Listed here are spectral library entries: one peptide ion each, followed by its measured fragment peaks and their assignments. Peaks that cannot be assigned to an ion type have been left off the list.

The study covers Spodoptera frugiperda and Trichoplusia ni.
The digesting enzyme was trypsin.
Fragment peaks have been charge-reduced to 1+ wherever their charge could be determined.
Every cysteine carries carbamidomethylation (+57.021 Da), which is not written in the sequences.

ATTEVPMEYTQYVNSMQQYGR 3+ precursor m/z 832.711
Ion at 136.076, int. 18 (imm. Y)
Ion at 201.105, int. 7 (internal PM-CO)
Ion at 229.101, int. 4 (internal PM)
Ion at 231.099, int. 7 (internal TE)
Ion at 232.141, int. 5 (y2+)
Ion at 358.145, int. 22 (internal PME)
Ion at 385.173, int. 8 (b4-H2O+)
Ion at 395.207, int. 7 (y3+)
Ion at 403.183, int. 21 (b4+)
Ion at 502.254, int. 8 (b5+)
Ion at 521.210, int. 7 (internal PMEY)
Ion at 523.264, int. 6 (y4+)
Ion at 651.323, int. 22 (y5+)
Ion at 750.311, int. 12 (internal PMEYTQ)
Ion at 782.358, int. 9 (y6+)
Ion at 869.399, int. 20 (y7+)
Ion at 966.413, int. 6 (y8-NH3+)
Ion at 983.436, int. 100 (y8+)
Ion at 1065.490, int. 6 (y9-NH3+)
Ion at 1082.509, int. 36 (y9+)
Ion at 1245.560, int. 23 (y10+)
Ion at 1373.623, int. 14 (y11+)
Ion at 1474.666, int. 7 (y12+)
Estimated confidence: very high

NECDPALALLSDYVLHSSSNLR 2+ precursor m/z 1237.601
Ion at 244.093, int. 14 (b2+)
Ion at 519.154, int. 18 (b4+)
Ion at 663.344, int. 20 (y6+)
Ion at 687.238, int. 13 (b6+)
Ion at 800.408, int. 21 (y7+)
Ion at 871.357, int. 12 (b8+)
Ion at 913.482, int. 33 (y8+)
Ion at 1175.619, int. 59 (y10+)
Ion at 1377.675, int. 90 (y12+)
Ion at 1490.748, int. 51 (y13+)
Ion at 1603.844, int. 53 (y14+)
Ion at 1674.874, int. 100 (y15+)
Ion at 1956.067, int. 40 (y18+)
Estimated confidence: very high

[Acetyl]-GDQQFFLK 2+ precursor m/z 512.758
Ion at 120.081, int. 19 (imm. F)
Ion at 129.103, int. 29 (y1-H2O+)
Ion at 130.087, int. 46 (y1-NH3+)
Ion at 147.113, int. 100 (y1+)
Ion at 215.067, int. 63 (b2+)
Ion at 242.187, int. 10 (y2-H2O+)
Ion at 244.093, int. 43 (internal DQ)
Ion at 257.125, int. 12 (internal QQ)
Ion at 260.197, int. 90 (y2+)
Ion at 267.149, int. 11 (internal FF-CO)
Ion at 295.142, int. 16 (internal FF)
Ion at 343.125, int. 32 (b3+)
Ion at 407.266, int. 79 (y3+)
Ion at 423.204, int. 22 (internal QFF)
Ion at 453.173, int. 11 (b4-H2O+)
Ion at 454.157, int. 12 (b4-NH3+)
Ion at 471.184, int. 50 (b4+)
Ion at 554.334, int. 94 (y4+)
Ion at 618.252, int. 38 (b5+)
Ion at 665.370, int. 47 (y5-NH3+)
Ion at 682.392, int. 68 (y5+)
Ion at 793.425, int. 65 (y6-NH3+)
Ion at 810.449, int. 25 (y6+)
Estimated confidence: very high

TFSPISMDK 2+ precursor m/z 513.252
Ion at 120.081, int. 14 (imm. F)
Ion at 129.102, int. 12 (y1-H2O+)
Ion at 130.086, int. 4 (y1-NH3+)
Ion at 147.113, int. 5 (y1+)
Ion at 183.149, int. 8 (internal PI-CO)
Ion at 201.124, int. 4 (internal IS)
Ion at 211.144, int. 4 (internal PI)
Ion at 221.129, int. 100 (a2+)
Ion at 249.125, int. 24 (b2+)
Ion at 262.140, int. 4 (y2+)
Ion at 280.165, int. 3 (internal SPI-H2O)
Ion at 298.177, int. 4 (internal SPI)
Ion at 336.155, int. 3 (b3+)
Ion at 345.680, int. 10 (y6++)
Ion at 385.209, int. 4 (internal SPIS)
Ion at 393.181, int. 4 (y3+)
Ion at 480.214, int. 29 (y4+)
Ion at 593.296, int. 7 (y5+)
Ion at 690.348, int. 44 (y6+)
Ion at 759.369, int. 3 (y7-H2O+)
Ion at 777.382, int. 86 (y7+)
Estimated confidence: very high